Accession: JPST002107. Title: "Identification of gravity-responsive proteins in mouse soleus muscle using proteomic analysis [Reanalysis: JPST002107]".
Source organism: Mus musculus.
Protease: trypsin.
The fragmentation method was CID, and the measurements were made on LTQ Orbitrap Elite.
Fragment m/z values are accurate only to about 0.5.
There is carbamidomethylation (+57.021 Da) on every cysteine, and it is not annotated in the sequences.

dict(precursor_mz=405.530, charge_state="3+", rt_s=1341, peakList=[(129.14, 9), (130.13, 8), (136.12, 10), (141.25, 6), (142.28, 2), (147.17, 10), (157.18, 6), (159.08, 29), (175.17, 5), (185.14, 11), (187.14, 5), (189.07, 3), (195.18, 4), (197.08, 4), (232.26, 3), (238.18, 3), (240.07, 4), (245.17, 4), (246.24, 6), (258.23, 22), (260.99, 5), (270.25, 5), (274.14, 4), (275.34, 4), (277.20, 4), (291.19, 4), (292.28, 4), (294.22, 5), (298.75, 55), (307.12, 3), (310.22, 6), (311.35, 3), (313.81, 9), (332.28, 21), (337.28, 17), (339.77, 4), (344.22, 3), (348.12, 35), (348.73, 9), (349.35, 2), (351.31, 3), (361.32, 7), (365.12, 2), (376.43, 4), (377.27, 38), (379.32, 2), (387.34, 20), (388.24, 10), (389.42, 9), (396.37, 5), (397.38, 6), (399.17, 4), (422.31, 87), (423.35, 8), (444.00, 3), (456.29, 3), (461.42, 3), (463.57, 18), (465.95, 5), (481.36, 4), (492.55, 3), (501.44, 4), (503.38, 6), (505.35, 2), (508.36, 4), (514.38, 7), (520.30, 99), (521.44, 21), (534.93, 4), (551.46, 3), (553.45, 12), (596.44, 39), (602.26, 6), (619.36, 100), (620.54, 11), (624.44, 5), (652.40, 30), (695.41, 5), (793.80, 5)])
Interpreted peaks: 147.17 = y1, 294.22 = y2, 422.31 = y3, 624.44 = y5, 695.41 = y6, 348.12 = y6++, 187.14 = b2, 520.30 = b5, 129.14 = y1-H2O, 159.08 = a2, 423.35 = y3 13C, 521.44 = b5 13C
Leading candidate: SVGEM(+15.99)ASN(+0.98)KFK (prob. 60%)